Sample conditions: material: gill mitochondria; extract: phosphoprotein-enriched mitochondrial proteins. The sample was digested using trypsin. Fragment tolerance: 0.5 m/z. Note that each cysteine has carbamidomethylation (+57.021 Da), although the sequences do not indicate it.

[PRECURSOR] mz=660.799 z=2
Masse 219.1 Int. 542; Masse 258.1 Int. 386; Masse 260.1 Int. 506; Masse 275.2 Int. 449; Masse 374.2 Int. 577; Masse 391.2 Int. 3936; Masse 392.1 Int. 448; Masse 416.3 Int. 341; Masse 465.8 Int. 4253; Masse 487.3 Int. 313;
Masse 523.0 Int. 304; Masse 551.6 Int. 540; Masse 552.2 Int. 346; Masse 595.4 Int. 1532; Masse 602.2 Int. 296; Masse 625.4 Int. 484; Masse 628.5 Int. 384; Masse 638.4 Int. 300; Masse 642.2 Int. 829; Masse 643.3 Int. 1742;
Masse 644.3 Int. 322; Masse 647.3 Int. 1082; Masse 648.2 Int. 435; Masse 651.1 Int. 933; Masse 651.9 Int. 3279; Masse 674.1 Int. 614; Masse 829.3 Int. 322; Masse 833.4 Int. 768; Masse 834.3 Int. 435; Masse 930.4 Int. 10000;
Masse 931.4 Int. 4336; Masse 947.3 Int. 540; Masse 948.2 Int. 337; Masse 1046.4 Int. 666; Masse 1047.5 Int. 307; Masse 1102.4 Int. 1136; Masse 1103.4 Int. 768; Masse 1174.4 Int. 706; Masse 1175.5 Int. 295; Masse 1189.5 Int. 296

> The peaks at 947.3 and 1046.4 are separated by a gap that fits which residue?
gap=99.1; residue=valine (V); residue mass=99.1

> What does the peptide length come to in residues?
12 residues in total.

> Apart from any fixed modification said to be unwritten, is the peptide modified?
No, none.

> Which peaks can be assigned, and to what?
b2: 219.1
y2: 275.2
y3: 374.2
b4: 391.2
b4 iso1: 392.1
y8 2+: 465.8
y4: 487.3
y11 2+: 595.4
y5: 647.3
y5 iso1: 648.2
p-H2O 2+: 651.9
b7: 674.1
y7: 833.4
y8: 930.4
y8 iso1: 931.4
b9: 947.3
b9 iso1: 948.2
b10: 1046.4
b10 iso1: 1047.5
y10: 1102.4
y10 iso1: 1103.4
b11: 1174.4
b11 iso1: 1175.5
y11: 1189.5

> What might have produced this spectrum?
MSGDPGECIVQK (0.99)

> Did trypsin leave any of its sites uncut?
Missed sites: 0.